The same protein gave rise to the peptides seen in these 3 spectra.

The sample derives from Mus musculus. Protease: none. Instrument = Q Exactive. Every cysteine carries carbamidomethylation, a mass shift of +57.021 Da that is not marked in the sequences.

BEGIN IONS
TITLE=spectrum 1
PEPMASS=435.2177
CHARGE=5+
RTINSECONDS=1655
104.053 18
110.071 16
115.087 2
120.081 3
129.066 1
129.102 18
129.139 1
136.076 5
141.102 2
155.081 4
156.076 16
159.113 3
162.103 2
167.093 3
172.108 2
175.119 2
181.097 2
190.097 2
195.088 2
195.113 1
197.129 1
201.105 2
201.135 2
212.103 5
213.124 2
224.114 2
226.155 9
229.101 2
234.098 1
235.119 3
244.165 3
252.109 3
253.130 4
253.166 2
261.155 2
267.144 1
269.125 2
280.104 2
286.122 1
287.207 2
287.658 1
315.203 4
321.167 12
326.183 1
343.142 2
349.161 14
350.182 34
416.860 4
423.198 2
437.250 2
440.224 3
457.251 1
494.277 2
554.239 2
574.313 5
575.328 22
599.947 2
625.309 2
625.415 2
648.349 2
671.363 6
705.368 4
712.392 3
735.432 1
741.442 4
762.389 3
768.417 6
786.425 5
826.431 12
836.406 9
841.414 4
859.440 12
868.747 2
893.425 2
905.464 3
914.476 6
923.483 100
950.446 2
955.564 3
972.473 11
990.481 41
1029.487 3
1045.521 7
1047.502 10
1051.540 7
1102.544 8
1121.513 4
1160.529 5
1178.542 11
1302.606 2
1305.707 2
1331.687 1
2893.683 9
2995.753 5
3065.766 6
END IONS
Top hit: MPGGPKPGGGPGMGAPGGHPKPPH, very high, 99%
Peak assignments: y1 (156.076), y2 (253.130), y3 (350.182), y5 (575.328), y6 (712.392), y8 (826.431), y9 (923.483), y11 (1051.540), b2 (229.101), b3 (286.122), b4 (343.142), b10 (836.406), b12 (990.481), b13 (1121.513), b14 (1178.542), y2-H2O (235.119), b14-H2O (1160.529), a2 (201.105), int GA (129.066), int PG (155.081), int GH-CO (167.093), int GH (195.088), int PP (195.113), int PGG (212.103), int PK (226.155), int GGH (252.109), int PGGG (269.125), int PGGH (349.161), int PGGGPG (423.198), int PGGPK (437.250), int PGGHPK (574.313), imm(M) (104.053), imm(H) (110.071)

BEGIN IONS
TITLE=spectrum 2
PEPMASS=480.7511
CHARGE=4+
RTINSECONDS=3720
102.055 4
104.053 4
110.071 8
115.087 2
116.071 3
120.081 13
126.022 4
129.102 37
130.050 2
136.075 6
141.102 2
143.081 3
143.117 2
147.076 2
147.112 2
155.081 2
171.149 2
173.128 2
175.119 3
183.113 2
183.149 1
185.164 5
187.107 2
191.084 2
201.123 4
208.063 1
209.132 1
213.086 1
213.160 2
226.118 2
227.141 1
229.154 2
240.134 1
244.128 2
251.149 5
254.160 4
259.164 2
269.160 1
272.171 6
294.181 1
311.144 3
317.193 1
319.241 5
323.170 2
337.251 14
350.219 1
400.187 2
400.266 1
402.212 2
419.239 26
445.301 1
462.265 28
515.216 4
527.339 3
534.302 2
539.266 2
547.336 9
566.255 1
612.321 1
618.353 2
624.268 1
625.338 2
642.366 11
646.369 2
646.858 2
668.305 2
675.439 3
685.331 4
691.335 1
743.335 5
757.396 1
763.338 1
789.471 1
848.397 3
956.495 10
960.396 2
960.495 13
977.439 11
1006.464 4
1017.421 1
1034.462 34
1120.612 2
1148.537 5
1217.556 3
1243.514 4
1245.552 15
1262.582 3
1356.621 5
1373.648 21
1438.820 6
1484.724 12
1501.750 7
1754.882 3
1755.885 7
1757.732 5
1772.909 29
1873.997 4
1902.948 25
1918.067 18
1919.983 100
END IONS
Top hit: GRGREEYEGPNKKPRF, very high, 99%
Peak assignments: y3 (419.239), y4 (547.336), y4+++ (183.113), y5 (675.439), y6 (789.471), b6 (685.331), b7 (848.397), b8 (977.439), b9 (1034.462), b10++ (566.255), b11 (1245.552), b12 (1373.648), b13 (1501.750), b15 (1754.882), y3-NH3 (402.212), b5-NH3 (539.266), b6-NH3 (668.305), b9-NH3 (1017.421), b12-NH3 (1356.621), b13-NH3 (1484.724), a9 (1006.464), a11 (1217.556), parent++ (960.495), parent (1919.983), imm(E) (102.055), imm(F) (120.081), imm(Y) (136.075)

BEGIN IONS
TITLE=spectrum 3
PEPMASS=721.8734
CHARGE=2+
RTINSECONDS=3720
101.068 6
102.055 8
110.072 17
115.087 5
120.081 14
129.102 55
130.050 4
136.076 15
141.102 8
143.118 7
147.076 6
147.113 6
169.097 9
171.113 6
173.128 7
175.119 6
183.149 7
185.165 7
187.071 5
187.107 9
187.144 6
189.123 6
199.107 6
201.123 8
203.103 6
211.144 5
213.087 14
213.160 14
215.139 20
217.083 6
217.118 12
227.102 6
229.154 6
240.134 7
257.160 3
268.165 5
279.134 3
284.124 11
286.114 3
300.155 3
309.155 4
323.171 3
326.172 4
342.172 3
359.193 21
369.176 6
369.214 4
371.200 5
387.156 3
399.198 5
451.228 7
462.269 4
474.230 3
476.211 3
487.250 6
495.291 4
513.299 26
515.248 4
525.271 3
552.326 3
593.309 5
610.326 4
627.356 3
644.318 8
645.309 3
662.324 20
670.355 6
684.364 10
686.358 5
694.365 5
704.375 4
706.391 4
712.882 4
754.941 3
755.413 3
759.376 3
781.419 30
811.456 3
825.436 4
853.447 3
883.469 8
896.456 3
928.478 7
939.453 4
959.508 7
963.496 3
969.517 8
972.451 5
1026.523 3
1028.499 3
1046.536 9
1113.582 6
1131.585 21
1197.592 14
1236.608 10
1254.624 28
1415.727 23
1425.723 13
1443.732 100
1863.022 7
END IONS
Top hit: GSGGQKFPPLGGGGGIG, very high, 99%
Peak assignments: y2 (189.123), y7 (474.230), y9 (684.364), y10 (781.419), y11 (928.478), b5 (387.156), b6 (515.248), b7 (662.324), b8 (759.376), b10 (969.517), b11 (1026.523), b14 (1197.592), b15 (1254.624), y2-H2O (171.113), b7-H2O (644.318), b7-NH3 (645.309), b15-H2O (1236.608), parent-H2O++ (712.882), int PLG (268.165), int GGQK (371.200), imm(F) (120.081)

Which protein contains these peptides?
Splicing factor, proline- and glutamine-rich (Sfpq, Q8VIJ6).

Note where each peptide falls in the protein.
MPGGPKPGGGPGMGAPGGHPKPPH (204-227), GSGGQKFPPLGGGGGIG (617-633), GRGREEYEGPNKKPRF (684-699).

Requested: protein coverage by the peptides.
8% (57 of 699 residues).